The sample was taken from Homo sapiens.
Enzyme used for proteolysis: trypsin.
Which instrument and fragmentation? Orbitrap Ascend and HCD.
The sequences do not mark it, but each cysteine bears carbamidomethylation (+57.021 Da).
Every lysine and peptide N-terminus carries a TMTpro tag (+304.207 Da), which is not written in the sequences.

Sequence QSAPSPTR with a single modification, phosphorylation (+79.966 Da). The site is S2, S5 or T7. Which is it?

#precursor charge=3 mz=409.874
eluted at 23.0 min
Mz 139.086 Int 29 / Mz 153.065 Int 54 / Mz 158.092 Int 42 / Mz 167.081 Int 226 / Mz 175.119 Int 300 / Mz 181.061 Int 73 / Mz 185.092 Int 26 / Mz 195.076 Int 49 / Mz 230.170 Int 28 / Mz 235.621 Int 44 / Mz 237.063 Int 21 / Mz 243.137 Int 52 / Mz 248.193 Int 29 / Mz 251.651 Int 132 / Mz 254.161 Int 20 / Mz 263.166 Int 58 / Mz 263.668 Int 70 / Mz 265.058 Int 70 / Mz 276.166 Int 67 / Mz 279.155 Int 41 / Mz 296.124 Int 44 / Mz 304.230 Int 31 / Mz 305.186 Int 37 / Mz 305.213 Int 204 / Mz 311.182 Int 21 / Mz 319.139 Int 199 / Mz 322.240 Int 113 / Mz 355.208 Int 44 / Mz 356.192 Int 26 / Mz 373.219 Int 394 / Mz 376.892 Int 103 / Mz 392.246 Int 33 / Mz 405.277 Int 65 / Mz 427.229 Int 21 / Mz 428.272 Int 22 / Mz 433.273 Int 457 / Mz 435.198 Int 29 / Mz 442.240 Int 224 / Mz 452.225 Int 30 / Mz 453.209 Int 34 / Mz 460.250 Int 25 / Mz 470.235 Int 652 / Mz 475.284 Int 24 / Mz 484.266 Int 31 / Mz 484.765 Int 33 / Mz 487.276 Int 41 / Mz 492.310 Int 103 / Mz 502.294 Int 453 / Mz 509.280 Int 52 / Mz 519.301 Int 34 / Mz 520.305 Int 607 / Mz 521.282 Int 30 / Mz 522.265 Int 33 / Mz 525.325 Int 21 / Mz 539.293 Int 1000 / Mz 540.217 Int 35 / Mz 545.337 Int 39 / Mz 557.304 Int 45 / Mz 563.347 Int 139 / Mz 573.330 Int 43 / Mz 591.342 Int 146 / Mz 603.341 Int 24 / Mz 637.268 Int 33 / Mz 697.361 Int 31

Fits S5, not T7: y2 at 276.166 and y3 at 373.219. With the modification on S5 there is a fit to y5++ at 319.139, b2 at 520.305 and b3 at 591.342; with it on S2 there is not. Answer: S5 (QSAPS[Phospho]PTR).

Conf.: high
Annotation: y1 at 175.119; y2 at 276.166; y3 at 373.219; y4 at 540.217; y5 at 637.268; y5++ at 319.139; b1 at 433.273; b2 at 520.305; b3 at 591.342; y1-NH3 at 158.092; y3-H2O at 355.208; y3-NH3 at 356.192; y4-H3PO4 at 442.240; y5-H3PO4 at 539.293; y7-H3PO4 at 697.361; b2-H2O at 502.294; b3-H2O at 573.330; a1 at 405.277; a2 at 492.310; a3 at 563.347; internal-PS[Phospho]-CO at 237.063; internal-PS[Phospho] at 265.058; whole tag at 305.213